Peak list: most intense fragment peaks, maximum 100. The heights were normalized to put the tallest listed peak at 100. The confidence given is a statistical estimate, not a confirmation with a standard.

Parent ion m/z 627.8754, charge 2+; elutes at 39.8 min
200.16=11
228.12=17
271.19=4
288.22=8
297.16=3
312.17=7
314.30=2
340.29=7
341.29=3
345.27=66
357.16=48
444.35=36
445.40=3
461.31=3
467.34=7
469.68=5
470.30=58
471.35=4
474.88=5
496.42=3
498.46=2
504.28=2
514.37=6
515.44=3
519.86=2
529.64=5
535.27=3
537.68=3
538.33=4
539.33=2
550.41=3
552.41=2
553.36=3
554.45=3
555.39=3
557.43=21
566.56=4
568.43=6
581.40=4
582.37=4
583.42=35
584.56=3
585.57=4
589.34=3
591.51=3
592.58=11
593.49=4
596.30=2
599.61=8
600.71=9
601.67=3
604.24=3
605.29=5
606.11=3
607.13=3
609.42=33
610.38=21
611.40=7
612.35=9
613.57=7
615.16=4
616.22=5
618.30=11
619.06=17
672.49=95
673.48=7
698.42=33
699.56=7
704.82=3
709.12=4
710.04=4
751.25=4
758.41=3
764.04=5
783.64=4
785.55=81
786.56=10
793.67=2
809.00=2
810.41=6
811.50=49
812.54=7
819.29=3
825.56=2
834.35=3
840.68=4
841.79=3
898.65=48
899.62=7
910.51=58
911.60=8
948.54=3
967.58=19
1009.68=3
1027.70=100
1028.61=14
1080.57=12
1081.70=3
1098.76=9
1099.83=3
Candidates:
1) [Carbamidomethyl]-VAELLDIVGLR (high, 90%)
Molecular formula: C56H99N15O17
Calculated mass: 1253.7343 Da
Matched intensity: 74%
Backbone bonds with an ion: 10 of 10
Protein: Oligopeptide transport ATP-binding protein OppD (oppD, P9WQJ5)
Protein positions: 479-489
Taxon: Mycobacterium tuberculosis
Observed mass: 1253.736 Da
Fragment annotation: 200.16 is a2 | 228.12 is b2 | 271.19 is y2-NH3 | 288.22 is y2 | 345.27 is y3 | 357.16 is b3 | 444.35 is y4 | 445.40 is y4 iso1 | 470.30 is b4 | 471.35 is b4 iso1 | 557.43 is y5 | 583.42 is b5 | 584.56 is b5 iso1 | 619.06 is precursor-H2O(2+) | 672.49 is y6 | 673.48 is y6 iso1 | 698.42 is b6 | 699.56 is b6 iso1 | 785.55 is y7 | 786.56 is y7 iso1 | 811.50 is b7 | 812.54 is b7 iso1 | 898.65 is y8 | 899.62 is y8 iso1 | 910.51 is b8 | 911.60 is b8 iso1 | 967.58 is b9 | 1009.68 is y9-H2O | 1027.70 is y9 | 1028.61 is y9 iso1 | 1080.57 is b10 | 1098.76 is y10 | 1099.83 is y10 iso1

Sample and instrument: The sample was obtained from Mycobacterium tuberculosis variant bovis BCG. Sample conditions: strain: BCG; material: membrane vesicles; extract: SDS-PAGE in-gel tryptic digest. Peptides were produced with trypsin as the protease. Mass spectrometer used: LTQ Orbitrap Velos Pro. Fragment m/z values are accurate only to about 0.5.